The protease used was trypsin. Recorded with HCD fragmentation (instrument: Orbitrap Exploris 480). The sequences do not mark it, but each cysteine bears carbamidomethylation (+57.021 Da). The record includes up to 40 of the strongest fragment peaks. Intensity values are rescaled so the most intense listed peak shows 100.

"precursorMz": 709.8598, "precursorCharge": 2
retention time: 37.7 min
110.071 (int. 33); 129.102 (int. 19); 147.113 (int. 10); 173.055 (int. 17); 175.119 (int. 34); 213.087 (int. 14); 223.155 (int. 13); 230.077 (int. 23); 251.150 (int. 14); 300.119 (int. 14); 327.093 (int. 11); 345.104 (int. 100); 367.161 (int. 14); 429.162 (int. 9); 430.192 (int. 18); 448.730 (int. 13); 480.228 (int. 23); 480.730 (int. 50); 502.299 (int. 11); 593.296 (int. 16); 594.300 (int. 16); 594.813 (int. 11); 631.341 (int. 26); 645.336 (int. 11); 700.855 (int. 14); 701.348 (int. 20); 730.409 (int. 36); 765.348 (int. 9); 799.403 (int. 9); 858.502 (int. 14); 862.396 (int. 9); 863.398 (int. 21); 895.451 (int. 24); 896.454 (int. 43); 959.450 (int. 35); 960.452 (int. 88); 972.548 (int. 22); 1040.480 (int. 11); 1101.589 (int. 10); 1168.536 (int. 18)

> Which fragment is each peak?
m/z 175.119: y1
m/z 502.299: y4
m/z 631.341: y5
m/z 730.409: y6
m/z 858.502: y7
m/z 972.548: y8
m/z 1101.589: y9
m/z 594.813: y10 2+
m/z 645.336: y11 2+
m/z 213.087: b2-H2O
m/z 300.119: b3-H2O
m/z 429.162: b4-H2O
m/z 700.855: precursor-H2O 2+
m/z 701.348: precursor-NH3 2+

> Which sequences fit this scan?
1. [+42.0106]-STSENKVEIVDR	high, 99%
Likely co-fragmented peptide: DGGDIPPGDPTTM[+15.9949]K, charge 2, m/z 708.82; its peaks: y1 147.113, b2 173.055, b3 230.077, b4 345.104, y5 593.296, y7 765.348, y8 862.396, y9 959.450